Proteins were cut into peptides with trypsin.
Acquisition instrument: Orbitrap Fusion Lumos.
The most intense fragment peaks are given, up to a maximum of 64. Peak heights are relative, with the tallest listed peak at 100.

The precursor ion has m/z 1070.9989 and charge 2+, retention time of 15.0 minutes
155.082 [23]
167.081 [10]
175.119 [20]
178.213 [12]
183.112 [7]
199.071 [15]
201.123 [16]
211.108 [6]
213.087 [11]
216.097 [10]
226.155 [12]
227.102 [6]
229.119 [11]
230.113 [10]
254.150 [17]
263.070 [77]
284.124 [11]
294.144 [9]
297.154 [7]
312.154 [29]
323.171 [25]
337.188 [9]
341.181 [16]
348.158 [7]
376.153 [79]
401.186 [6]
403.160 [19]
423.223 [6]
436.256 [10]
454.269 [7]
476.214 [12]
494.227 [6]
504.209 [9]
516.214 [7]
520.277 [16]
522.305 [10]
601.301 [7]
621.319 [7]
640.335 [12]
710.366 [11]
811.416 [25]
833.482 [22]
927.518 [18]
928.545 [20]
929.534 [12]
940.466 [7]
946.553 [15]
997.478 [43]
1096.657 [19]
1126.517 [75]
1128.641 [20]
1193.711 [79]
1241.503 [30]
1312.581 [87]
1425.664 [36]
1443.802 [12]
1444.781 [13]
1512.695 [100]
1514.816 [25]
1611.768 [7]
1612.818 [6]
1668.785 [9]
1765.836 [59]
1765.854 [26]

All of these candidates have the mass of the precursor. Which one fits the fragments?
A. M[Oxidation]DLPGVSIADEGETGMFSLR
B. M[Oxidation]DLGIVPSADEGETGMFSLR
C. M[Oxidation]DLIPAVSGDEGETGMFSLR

Choice A, M[Oxidation]DLPGVSIADEGETGMFSLR. Per candidate, the matched b and y ions number 15 for A, 11 for B and 10 for C.

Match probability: 0.99
Ions assigned: 175.119 y1 | 522.305 y4 | 710.366 y6 | 811.416 y7 | 940.466 y8 | 997.478 y9 | 1126.517 y10 | 1312.581 y12 | 1425.664 y13 | 1512.695 y14 | 1611.768 y15 | 1668.785 y16 | 1765.836 y17 | 263.070 b2 | 376.153 b3 | 199.071 b2-CH4SO | 312.154 b3-CH4SO | 348.158 a3 | 155.082 int. PG | 183.112 int. SI-H2O | 201.123 int. SI | 229.119 int. DL | 254.150 int. PGV | 341.181 int. PGVS | 454.269 int. PGVSI